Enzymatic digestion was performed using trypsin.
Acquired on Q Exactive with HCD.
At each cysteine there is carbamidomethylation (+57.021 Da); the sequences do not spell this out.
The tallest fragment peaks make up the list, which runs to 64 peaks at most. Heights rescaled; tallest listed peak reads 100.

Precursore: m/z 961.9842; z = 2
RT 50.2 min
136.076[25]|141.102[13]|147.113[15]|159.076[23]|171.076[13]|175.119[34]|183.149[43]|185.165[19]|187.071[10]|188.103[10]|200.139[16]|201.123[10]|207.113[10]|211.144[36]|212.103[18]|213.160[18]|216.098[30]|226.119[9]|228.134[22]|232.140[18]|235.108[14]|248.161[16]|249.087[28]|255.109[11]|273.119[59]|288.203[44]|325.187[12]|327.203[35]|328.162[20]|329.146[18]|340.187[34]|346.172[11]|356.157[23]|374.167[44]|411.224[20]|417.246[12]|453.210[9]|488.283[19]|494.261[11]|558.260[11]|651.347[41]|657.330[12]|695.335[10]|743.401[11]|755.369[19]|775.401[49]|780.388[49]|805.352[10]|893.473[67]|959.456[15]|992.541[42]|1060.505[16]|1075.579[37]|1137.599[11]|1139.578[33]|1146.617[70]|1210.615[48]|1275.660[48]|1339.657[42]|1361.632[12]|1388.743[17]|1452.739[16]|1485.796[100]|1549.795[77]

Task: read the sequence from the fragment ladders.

With a charge of 2+, the precursor at m/z 961.9842 amounts to 1921.954 Da as a neutral molecule.

Take water plus a proton (19.018) as the start and read the y series from the C-terminus:
y1 175.119: +156.101 = R
y2 288.203: +113.084 = L/I
y3 417.246: +129.043 = a gap consistent with E
y4 488.283: +71.037 = A
y5 651.347: +163.064 = Y
y6 780.388: +129.041 = E
y7 893.473: +113.085 = L/I
y8 992.541: +99.068 = V
y9 1139.578: +147.037 = M(+15.99)
y10 1210.615: +71.037 = A
y11 1339.657: +129.042 = E
y12 1452.739: +113.082 = L/I
y13 1549.795: +97.056 = P
End of the y ladder to MH+: 373.17 = an unread stretch

b series, reading in from the N-terminus, initial value a proton (1.007):
b2 159.076: +158.069 = a gap, perhaps A + S, or G + T
b3 273.119: +114.043 = N
b4 374.167: +101.048 = T

That gives [gap 158.069]NTPLEAM[Oxidation]VLEYA[gap 129.043]LR; these steps do not settle the rest. L stands for leucine or isoleucine, which have the same mass.

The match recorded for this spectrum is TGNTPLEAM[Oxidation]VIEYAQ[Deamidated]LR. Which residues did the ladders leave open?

TG weighs 158.069, for the gap of 158.069.
Q[Deamidated] weighs 129.043, for the gap of 129.043.
Total: 1921.946 Da calculated, 1921.954 Da from the precursor.

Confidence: confident, 99%
Matched peaks:
- 136.076: immonium Y
- 159.076: b(2)
- 175.119: y(1)
- 183.149: int. PL-28
- 185.165: int. VI-28
- 188.103: int. NT-28
- 207.113: int. YA-28
- 211.144: int. PL
- 213.160: int. VI
- 216.098: int. NT
- 235.108: int. YA
- 255.109: b(3)-18
- 273.119: b(3)
- 288.203: y(2)
- 340.187: int. PLE
- 346.172: a(4)
- 356.157: b(4)-18
- 374.167: b(4)
- 411.224: int. PLEA
- 417.246: y(3)
- 453.210: b(5)-18
- 488.283: y(4)
- 558.260: int. PLEAM[Oxidation]
- 651.347: y(5)
- 657.330: int. PLEAM[Oxidation]V
- 695.335: b(7)-18
- 743.401: y(13)-64^2+
- 775.401: y(13)^2+
- 780.388: y(6)
- 893.473: y(7)
- 992.541: y(8)
- 1075.579: y(9)-64
- 1139.578: y(9)
- 1146.617: y(10)-64
- 1210.615: y(10)
- 1275.660: y(11)-64
- 1339.657: y(11)
- 1388.743: y(12)-64
- 1452.739: y(12)
- 1485.796: y(13)-64
- 1549.795: y(13)